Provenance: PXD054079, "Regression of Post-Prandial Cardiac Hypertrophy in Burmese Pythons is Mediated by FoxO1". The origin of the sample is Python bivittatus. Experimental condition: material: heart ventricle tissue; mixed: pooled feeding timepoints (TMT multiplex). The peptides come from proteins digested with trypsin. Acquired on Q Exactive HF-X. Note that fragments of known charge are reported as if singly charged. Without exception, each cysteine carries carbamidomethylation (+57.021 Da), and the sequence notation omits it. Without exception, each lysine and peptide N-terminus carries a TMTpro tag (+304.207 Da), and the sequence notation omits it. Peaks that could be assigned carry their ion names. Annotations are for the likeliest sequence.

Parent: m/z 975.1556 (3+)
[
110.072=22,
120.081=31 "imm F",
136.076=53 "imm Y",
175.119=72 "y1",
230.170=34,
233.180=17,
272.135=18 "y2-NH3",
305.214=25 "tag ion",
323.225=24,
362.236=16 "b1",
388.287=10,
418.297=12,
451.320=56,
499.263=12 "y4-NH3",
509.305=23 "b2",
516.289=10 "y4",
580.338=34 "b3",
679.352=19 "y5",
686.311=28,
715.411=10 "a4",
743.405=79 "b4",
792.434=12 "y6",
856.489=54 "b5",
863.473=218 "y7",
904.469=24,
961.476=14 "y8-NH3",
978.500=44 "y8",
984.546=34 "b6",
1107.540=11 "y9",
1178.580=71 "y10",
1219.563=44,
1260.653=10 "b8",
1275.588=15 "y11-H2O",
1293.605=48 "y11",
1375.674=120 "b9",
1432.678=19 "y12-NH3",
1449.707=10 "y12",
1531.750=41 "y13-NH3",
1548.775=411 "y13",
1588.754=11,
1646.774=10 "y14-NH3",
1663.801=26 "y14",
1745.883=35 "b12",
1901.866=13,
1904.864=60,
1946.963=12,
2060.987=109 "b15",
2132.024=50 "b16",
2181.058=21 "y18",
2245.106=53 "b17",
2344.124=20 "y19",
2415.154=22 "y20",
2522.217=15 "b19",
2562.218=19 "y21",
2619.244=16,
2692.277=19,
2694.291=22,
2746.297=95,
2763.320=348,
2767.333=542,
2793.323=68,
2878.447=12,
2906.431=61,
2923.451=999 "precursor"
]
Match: GFAYIQFEDVRDAEDALYNLNR (confidence 99%)
Precursor mass error: -0.8 ppm | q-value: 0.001 | Neutral mass: 2922.445 Da